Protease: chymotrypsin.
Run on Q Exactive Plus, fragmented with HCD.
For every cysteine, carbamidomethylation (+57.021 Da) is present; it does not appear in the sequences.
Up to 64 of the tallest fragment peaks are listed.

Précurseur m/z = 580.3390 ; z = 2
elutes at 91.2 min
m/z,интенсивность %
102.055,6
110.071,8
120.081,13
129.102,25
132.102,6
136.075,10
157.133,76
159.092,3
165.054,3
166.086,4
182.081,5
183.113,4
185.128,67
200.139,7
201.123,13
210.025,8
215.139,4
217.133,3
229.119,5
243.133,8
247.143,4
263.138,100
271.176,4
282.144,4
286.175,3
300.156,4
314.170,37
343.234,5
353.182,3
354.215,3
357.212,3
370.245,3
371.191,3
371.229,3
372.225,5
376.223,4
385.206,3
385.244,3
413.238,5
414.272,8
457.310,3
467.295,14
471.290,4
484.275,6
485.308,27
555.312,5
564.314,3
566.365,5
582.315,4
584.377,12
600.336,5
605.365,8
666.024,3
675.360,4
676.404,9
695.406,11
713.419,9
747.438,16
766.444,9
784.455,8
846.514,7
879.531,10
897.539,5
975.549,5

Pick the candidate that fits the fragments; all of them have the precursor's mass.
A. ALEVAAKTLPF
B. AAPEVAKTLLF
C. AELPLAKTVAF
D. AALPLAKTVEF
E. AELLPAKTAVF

ALEVAAKTLPF, choice A.

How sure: secure, 99%
Fragment assignments:
Imm-E: 102.055
Imm-F: 120.081
a2: 157.133
y1: 166.086
b2: 185.128
internal-AK: 200.139
internal-EV-28: 201.123
internal-TL: 215.139
internal-EV: 229.119
internal-LE: 243.133
y2: 263.138
internal-AAK: 271.176
internal-EVA-18: 282.144
a3: 286.175
internal-EVA: 300.156
b3: 314.170
internal-KTL: 343.234
internal-VAAK: 370.245
internal-EVAA: 371.191
internal-AAKT: 372.225
y3: 376.223
a4: 385.244
b4: 413.238
internal-AKTL: 414.272
b5: 484.275
b6: 555.312
y5: 605.365
y6: 676.404
y7: 747.438
b8-18: 766.444
b8: 784.455
y8: 846.514
b9-18: 879.531
b9: 897.539
y9: 975.549